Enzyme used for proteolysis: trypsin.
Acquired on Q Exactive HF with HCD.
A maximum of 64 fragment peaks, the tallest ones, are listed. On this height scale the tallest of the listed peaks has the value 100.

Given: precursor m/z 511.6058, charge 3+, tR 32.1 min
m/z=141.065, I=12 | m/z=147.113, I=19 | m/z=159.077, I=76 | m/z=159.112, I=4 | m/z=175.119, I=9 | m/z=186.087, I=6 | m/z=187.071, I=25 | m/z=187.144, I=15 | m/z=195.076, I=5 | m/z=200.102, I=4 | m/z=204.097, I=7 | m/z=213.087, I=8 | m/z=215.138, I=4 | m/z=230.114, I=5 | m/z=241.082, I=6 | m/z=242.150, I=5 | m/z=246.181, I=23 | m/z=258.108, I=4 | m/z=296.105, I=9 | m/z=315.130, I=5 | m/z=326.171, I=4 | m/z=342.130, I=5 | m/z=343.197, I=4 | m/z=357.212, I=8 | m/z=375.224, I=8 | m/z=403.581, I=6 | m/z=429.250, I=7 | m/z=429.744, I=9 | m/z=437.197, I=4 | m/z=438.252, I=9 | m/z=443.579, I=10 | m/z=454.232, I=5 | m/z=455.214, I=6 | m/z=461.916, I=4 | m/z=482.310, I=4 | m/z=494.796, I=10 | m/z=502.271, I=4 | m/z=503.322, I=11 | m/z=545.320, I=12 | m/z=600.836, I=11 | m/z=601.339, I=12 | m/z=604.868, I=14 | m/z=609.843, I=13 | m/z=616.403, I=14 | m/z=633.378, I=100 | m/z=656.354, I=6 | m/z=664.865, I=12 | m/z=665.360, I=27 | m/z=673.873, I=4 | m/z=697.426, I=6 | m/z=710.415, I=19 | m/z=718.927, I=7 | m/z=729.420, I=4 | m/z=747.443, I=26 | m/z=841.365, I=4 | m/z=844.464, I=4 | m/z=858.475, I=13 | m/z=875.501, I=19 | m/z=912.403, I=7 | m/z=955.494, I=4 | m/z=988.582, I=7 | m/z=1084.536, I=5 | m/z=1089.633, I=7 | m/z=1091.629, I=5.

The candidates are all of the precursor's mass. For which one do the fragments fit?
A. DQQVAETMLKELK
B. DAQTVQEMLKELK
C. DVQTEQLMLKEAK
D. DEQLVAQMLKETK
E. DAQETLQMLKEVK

E = DAQETLQMLKEVK. Match counts for b and y ions: 1 for A, 5 for B, 1 for C, 1 for D and 16 for E.

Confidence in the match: 99%
Explained peaks: 147.113 [y1], 159.077 [a2], 187.071 [b2], 187.144 [int. TL-CO], 200.102 [int. AQ], 215.138 [int. TL], 230.114 [int. QE-CO], 242.150 [int. LQ], 246.181 [y2], 258.108 [int. QE], 315.130 [b3], 343.197 [int. TLQ], 357.212 [y3-H2O], 375.224 [y3], 429.250 [y7-H2O++], 429.744 [y7-NH3++], 438.252 [y7++], 494.796 [y8++], 502.271 [int. MLKE], 503.322 [y4], 545.320 [y9++], 600.836 [y10-H2O++], 601.339 [y10-H2O++ 13C], 609.843 [y10++], 616.403 [y5], 664.865 [y11-H2O++], 665.360 [y11-NH3++], 673.873 [y11++], 747.443 [y6], 858.475 [y7-NH3], 875.501 [y7], 988.582 [y8], 1089.633 [y9]